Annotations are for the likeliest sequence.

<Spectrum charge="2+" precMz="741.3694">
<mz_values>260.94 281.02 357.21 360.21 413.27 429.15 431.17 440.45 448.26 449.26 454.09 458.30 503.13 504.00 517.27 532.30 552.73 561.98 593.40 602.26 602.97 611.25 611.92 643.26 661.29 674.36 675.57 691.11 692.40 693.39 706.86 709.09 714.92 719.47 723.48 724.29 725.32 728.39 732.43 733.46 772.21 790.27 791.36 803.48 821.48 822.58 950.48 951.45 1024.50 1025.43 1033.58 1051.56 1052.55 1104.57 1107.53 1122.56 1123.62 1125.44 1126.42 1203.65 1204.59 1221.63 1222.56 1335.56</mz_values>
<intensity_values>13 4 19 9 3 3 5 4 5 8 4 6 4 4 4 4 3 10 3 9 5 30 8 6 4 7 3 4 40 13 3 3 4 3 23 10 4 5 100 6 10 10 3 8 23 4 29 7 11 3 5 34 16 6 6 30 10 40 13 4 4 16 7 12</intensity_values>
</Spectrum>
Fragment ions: {"260.94": "b2", "357.21": "y3", "360.21": "b3", "413.27": "b4-H2O", "431.17": "b4", "458.30": "y4", "532.30": "b5", "561.98": "y10^2+", "611.25": "y11^2+", "643.26": "b6-H2O", "661.29": "b6", "674.36": "y6-H2O", "692.40": "y6", "693.39": "y6 13C", "732.43": "prec-H2O^2+", "772.21": "b7-H2O", "790.27": "b7", "791.36": "b7 13C", "803.48": "y7-H2O", "821.48": "y7", "822.58": "y7 13C", "950.48": "y8", "951.45": "y8 13C", "1024.50": "b9", "1025.43": "b9 13C", "1033.58": "y9-H2O", "1051.56": "y9", "1052.55": "y9 13C", "1104.57": "y10-H2O", "1107.53": "b10-H2O", "1122.56": "y10", "1123.62": "y10 13C", "1125.44": "b10", "1126.42": "b10 13C", "1203.65": "y11-H2O", "1221.63": "y11", "1222.56": "b11", "1335.56": "b12"}
Proposed sequence: MEVATEEPHTPIK - confident
Mods: none | Precursor mass error: +0.7 ppm | Cleavages seen: 10 of 12 | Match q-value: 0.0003 | From protein: inorganic diphosphatase (KP509_30G003600, A0A8T2R073) | Order not fixed by the main ion series: M1-E2, P8-H9

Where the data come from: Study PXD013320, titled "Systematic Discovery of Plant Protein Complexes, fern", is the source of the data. Origin (species): Ceratopteris richardii. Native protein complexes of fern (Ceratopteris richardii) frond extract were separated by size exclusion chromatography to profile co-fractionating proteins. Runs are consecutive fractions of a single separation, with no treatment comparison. Proteins were proteolysed with trypsin. MS used: Orbitrap Fusion. Expect fragment mass errors of up to 0.5 m/z.